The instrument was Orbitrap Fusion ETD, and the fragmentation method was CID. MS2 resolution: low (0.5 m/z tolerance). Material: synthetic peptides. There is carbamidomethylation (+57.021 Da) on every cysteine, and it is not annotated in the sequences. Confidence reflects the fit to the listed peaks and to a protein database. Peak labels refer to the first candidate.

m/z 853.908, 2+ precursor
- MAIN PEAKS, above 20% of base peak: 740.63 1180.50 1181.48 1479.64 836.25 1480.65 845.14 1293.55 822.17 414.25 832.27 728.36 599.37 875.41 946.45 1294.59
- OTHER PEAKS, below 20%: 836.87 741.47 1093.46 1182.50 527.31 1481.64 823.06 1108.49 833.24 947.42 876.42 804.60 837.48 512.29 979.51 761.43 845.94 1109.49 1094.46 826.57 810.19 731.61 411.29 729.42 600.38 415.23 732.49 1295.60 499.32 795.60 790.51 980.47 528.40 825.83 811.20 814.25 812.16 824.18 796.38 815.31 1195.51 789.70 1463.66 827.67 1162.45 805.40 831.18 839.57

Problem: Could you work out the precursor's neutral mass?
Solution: The expression (m/z − 1.00728) × 2 evaluates to 1705.801 Da.

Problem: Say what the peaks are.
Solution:
411.29  y3
414.25  b3
415.23  b3 13C
499.32  a4
512.29  y4
527.31  b4
528.40  b4 13C
599.37  y5
600.38  y5 13C
728.36  y6
729.42  y6 13C
740.63  y12^2+
761.43  b6
804.60  y13^2+
814.25  b7-18
832.27  b7
833.24  b7 13C
845.14  precursor-18^2+
875.41  y7
876.42  y7 13C
946.45  y8
947.42  y8 13C
979.51  b8
980.47  b8 13C
1093.46  y9
1094.46  y9 13C
1108.49  b9
1109.49  b9 13C
1162.45  y10-18
1180.50  y10
1181.48  y10 13C
1195.51  b10
1293.55  y11
1294.59  y11 13C
1479.64  y12
1480.65  y12 13C

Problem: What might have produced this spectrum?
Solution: VQWISM(+15.99)AFESTTYK (0.99)

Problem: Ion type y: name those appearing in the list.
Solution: y3, y4, y5, y6, y7, y8, y9, y10, y11, y12 and y13.